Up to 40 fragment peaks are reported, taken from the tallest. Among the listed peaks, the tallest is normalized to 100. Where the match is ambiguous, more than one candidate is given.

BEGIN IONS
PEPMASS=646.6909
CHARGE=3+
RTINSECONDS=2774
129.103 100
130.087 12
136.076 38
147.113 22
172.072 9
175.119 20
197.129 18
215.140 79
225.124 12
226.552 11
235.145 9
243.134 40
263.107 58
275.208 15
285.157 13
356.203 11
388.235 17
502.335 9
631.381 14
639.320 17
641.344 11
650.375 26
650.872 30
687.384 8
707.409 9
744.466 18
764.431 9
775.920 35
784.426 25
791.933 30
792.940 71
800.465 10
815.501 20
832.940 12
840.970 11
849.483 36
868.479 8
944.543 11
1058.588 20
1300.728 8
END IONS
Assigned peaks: y1 +R at 175.119, y3 +NV at 388.235, y6 +LAD at 687.384, y7 +L at 800.465, y11²⁺ at 650.375, y14²⁺ +PGE at 791.933, b3 +AQR at 356.203, b6 +PGE at 639.320, b14²⁺ at 775.920, b15²⁺ +N at 832.940, y11²⁺+i at 650.872
Interpretation: AQRPGETRLELLADNVR - 90%
Calculated mass: 1937.0443 Da | Error: +3.4 ppm | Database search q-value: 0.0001 | Source protein: L-lactate dehydrogenase (ldh, H9UDA3) | Location: 78-94 | Protein's organism: Fervidobacterium pennivorans | Precursor neutral mass: 1937.051 Da
Likely also present: ELIGNLNKNEALENIKK [z=3] - y1 at 147.113, b2 at 243.134, y2 at 275.208, y4 at 502.335, y5 at 631.381, y6 at 744.466, y7 at 815.501, y8 at 944.543, y9 at 1058.588, y11 at 1300.728

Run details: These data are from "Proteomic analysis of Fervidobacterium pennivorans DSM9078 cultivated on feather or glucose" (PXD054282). Organism: Fervidobacterium pennivorans DSM 9078. Sample details: strain: DSM 9078; genome: CP003260. The peptides come from proteins digested with trypsin. The spectra were recorded on Orbitrap Exploris 480.